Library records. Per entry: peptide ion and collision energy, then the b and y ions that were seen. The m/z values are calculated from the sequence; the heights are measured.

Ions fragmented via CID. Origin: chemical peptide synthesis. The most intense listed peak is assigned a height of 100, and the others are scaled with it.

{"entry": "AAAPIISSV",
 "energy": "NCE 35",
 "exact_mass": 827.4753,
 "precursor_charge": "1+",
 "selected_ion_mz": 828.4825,
 "mz_values": [292.150,311.171,405.234,424.255,518.318,537.340,615.371,624.372,686.408,711.404,757.445],
 "intensity_values": [1,5,7,16,1,50,100,45,29,89,4],
 "annotation": ["y3","b4","y4","b5","y5","b6","y6","b7","y7","b8","y8"]}

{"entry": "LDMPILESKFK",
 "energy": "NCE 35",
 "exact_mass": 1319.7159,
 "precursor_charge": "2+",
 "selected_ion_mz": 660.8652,
 "mz_values": [229.118,294.181,360.159,376.221,422.276,432.763,457.212,481.289,509.308,514.278,546.810,570.296,604.323,638.351,683.380,751.435,812.422,864.519,899.454,961.572,1027.549,1092.612,1174.618,1207.639],
 "intensity_values": [5,3,2,2,1,1,2,22,9,1,100,3,8,12,2,15,3,6,1,56,2,4,3,1],
 "annotation": ["b2","y2","b3","y6^2","y3","y7^2","b4","y8^2","y4","b9^2","y9^2","b5","y10^2","y5","b6","y6","b7","y7","b8","y8","b9","y9","b10","y10"]}

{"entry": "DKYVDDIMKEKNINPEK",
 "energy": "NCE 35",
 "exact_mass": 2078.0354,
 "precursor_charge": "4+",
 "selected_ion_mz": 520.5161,
 "mz_values": [147.113,187.108,204.100,244.129,276.155,300.671,311.148,324.510,357.693,367.208,368.661,370.183,373.208,407.193,410.889,413.197,421.740,425.203,448.583,486.261,486.926,487.251,490.723,506.261,531.604,550.309,569.619,600.335,601.970,612.645,615.829,619.292,621.288,644.984,655.343,672.371,683.340,714.378,729.885,736.315,740.361,787.398,796.903,836.932,842.473,849.399,853.925,902.451,918.464,971.516,980.439,982.512,1099.611,1108.534,1237.577],
 "intensity_values": [1,8,1,12,2,2,1,1,2,3,2,2,18,14,15,3,12,3,79,9,73,73,5,20,7,33,6,100,17,3,60,6,22,52,5,16,13,10,21,28,2,81,4,12,4,7,3,1,1,2,2,1,1,1,1],
 "annotation": ["y1","y3^2","b3^2","b2","y2","y5^2","b5^2","y8^3","y6^2","y9^3","b6^2","b9^3","y3","b3","y10^3","b10^3","y7^2","b7^2","y11^3","y8^2","y12^3","y4","b8^2","b4","b13^3","y9^2","b14^3","y5","b15^3","y15^3","y10^2","b10^2","b5","b16^3","y16^3","y11^2","b11^2","y6","y12^2","b6","b12^2","y13^2","b13^2","y14^2","y7","b7","b14^2","b15^2","y15^2","y8","b8","y16^2","y9","b9","b10"]}

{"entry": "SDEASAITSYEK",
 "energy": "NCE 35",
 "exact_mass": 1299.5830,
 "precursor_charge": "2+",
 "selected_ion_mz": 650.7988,
 "mz_values": [203.066,276.155,332.109,370.695,403.146,406.213,439.219,449.729,485.248,490.178,526.251,549.769,561.215,607.283,627.298,674.299,740.383,775.347,811.420,862.379,898.452,969.489,1025.442,1098.531,1154.485,1213.558],
 "intensity_values": [10,4,13,1,23,1,19,1,1,15,56,12,29,2,100,34,77,27,54,8,80,35,3,14,10,1],
 "annotation": ["b2","y2","b3","y6^2","b4","y7^2","y3","y8^2","y9^2","b5","y4","y10^2","b6","y11^2","y5","b7","y6","b8","y7","b9","y8","y9","b10","y10","b11","y11"]}

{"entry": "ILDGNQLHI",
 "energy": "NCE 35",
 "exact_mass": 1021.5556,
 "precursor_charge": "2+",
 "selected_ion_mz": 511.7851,
 "mz_values": [227.175,269.161,312.677,341.188,342.202,382.245,398.701,399.224,446.238,455.243,624.346,641.325,681.368,754.409,796.395,891.468,909.479],
 "intensity_values": [24,4,1,1,7,5,3,5,11,14,5,1,13,2,100,2,7],
 "annotation": ["b2","y2","y5^2","y6^2","b3","y3","y7^2","b4","b8^2","y8^2","y5","b6","y6","b7","y7","b8","y8"]}

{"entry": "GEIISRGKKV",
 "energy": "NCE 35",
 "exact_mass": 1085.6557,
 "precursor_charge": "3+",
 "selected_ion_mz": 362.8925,
 "mz_values": [118.086,187.071,216.152,246.181,294.203,300.155,328.690,337.719,357.201,374.276,394.261,413.239,421.248,431.298,450.803,485.296,500.271,515.324,587.399,656.373,674.431,787.515,841.489],
 "intensity_values": [1,11,1,1,1,3,1,11,7,1,34,1,1,1,100,1,1,1,1,1,1,1,1],
 "annotation": ["y1","b2","y4^2","y2","y5^2","b3","b6^2","y6^2","b7^2","y3","y7^2","b4","b8^2","y4","y8^2","b9^2","b5","y9^2","y5","b6","y6","y7","b8"]}

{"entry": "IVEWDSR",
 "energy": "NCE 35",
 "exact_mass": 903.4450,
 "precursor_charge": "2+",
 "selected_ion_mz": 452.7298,
 "mz_values": [175.119,213.160,262.151,282.132,342.202,346.654,377.178,396.188,528.282,563.257,643.309,692.300,730.341,791.368],
 "intensity_values": [1,34,12,1,9,3,6,2,2,23,7,100,1,6],
 "annotation": ["y1","b2","y2","y4^2","b3","y5^2","y3","y6^2","b4","y4","b5","y5","b6","y6"]}

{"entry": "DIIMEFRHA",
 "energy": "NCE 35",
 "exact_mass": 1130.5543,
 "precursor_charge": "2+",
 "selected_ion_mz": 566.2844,
 "mz_values": [227.114,229.118,330.167,342.202,383.215,395.687,452.229,453.231,473.243,508.771,521.761,530.283,602.285,659.326,749.354,790.366,903.451,905.455,1016.535,1042.514],
 "intensity_values": [5,29,4,18,10,14,62,20,6,49,100,57,5,48,1,65,31,15,1,1],
 "annotation": ["y2","b2","y5^2","b3","y3","y6^2","y7^2","b7^2","b4","y8^2","b8^2","y4","b5","y5","b6","y6","y7","b7","y8","b8"]}